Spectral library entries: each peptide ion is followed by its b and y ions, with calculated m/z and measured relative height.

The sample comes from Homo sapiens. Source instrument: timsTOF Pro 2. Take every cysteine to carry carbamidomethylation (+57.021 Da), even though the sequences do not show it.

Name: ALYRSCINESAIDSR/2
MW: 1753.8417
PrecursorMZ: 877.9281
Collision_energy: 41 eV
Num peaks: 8
262.1510 38 y2
377.1779 38 y3
561.2991 36 y5
591.3250 8 b5
648.3311 60 y6
891.4166 24 y8
978.4825 100 b8
1493.7053 13 b13

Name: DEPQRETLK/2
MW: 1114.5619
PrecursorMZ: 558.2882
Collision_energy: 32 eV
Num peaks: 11
245.0768 18 b2
260.1969 12 y2
361.2445 18 y3
490.2871 18 y4
626.2892 19 b5
646.3882 22 y5
755.3318 18 b6
774.4468 30 y6
856.3795 27 b7
871.4996 100 y7
969.4636 33 b8

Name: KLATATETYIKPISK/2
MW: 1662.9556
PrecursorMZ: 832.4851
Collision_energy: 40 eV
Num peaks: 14
444.2816 75 y4
485.3082 29 b5
572.3766 56 y5
586.3559 100 b6
715.3985 46 b7
816.4462 17 b8
848.5240 25 y7
949.5717 36 y8
979.5095 17 b9
1092.5935 76 b10
1179.6620 19 y10
1220.6885 22 b11
1250.6991 17 y11
1351.7467 78 y12

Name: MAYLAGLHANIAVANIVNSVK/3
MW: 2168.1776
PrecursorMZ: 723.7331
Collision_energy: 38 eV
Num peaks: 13
366.1482 49 b3
447.2562 51 y4
546.3246 32 y5
564.3428 75 y11^2
621.3643 16 y12^2
659.4086 100 y6
725.4122 25 y14^2
755.8954 57 b15^2
773.4516 41 y7
857.4338 30 b8
984.0573 28 y19^2
1127.6783 52 y11
1312.7583 12 y13

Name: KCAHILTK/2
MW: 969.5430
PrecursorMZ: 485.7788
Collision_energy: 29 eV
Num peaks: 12
248.1605 11 y2
289.1329 16 b2
360.1700 7 b3
361.2445 8 y3
474.3286 15 y4
497.2289 100 b4
610.3130 40 b5
611.3875 3 y5
682.4246 12 y6
723.3970 26 b6
824.4447 13 b7
842.4553 27 y7

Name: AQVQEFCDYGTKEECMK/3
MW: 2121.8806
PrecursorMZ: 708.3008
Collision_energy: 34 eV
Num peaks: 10
412.6857 44 y6^2
556.2726 29 b5
567.2265 11 y4
573.2519 45 y9^2
784.3149 50 y12^2
824.3641 90 y6
848.8362 24 y13^2
962.3997 100 y15^2
1145.4966 40 y9
1260.5236 22 y10

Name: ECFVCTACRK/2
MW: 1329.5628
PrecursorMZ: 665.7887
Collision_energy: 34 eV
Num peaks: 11
290.0805 84 b2
437.1489 21 b3
463.2446 35 y3
534.2817 44 y4
536.2173 45 b4
635.3293 40 y5
795.3600 100 y6
797.2957 10 b6
894.4284 73 y7
1028.3634 10 b8
1041.4968 66 y8

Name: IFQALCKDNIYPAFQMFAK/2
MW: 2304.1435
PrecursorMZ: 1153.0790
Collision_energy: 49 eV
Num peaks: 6
460.2554 72 b4
1203.6190 100 b10
1215.6230 17 y10
1366.6824 73 b11
1444.6930 37 y12
1463.7351 47 b12

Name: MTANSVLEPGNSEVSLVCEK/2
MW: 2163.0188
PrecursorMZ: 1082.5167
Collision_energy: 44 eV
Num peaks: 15
276.1554 100 y2
304.1326 17 b3
436.1860 17 y3
505.2075 51 b5
535.2545 70 y4
604.2759 58 b6
717.3600 27 b7
735.3705 13 y6
846.4026 66 b8
1318.6307 58 y12
1330.5944 13 b13
1429.6627 13 b14
1447.6733 13 y13
1560.7574 13 y14
1659.8258 34 y15

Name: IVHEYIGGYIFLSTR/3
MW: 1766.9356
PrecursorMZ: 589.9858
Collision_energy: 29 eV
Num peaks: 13
350.2187 27 b3
363.1987 69 y3
476.2827 60 y4
479.2613 30 b4
623.3511 100 y5
642.3246 13 b5
736.4352 38 y6
755.4086 52 b6
812.4301 17 b7
869.4516 26 b8
1013.5414 32 y9
1032.5149 16 b9
1292.6674 31 b11

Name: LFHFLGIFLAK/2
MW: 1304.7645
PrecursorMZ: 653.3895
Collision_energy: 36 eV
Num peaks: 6
398.2187 100 b3
478.3024 45 y4
545.2871 35 b4
648.4079 77 y6
761.4920 33 y7
1045.6193 15 y9

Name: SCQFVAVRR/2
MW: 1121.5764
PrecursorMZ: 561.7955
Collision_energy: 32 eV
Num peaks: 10
175.1190 100 y1
376.1285 38 b3
430.2885 26 y3
501.3256 10 y4
523.1970 24 b4
600.3940 56 y5
622.2654 9 b5
747.4624 12 y6
875.5210 24 y7
948.4720 10 b8

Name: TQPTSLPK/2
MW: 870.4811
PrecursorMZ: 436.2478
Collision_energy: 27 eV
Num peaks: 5
244.1656 73 y2
327.1663 47 b3
357.2496 100 y3
545.3293 22 y5
642.3821 67 y6

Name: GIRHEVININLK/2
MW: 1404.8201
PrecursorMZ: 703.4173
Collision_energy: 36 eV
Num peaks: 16
260.1969 28 y2
327.2139 28 b3
374.2398 48 y3
464.2728 57 b4
487.3239 37 y4
593.3154 25 b5
601.3668 79 y5
692.3839 100 b6
714.4509 13 y6
805.4679 56 b7
813.5193 35 y7
919.5108 77 b8
1032.5948 44 b9
1079.6207 33 y9
1146.6378 24 b10
1259.7219 56 b11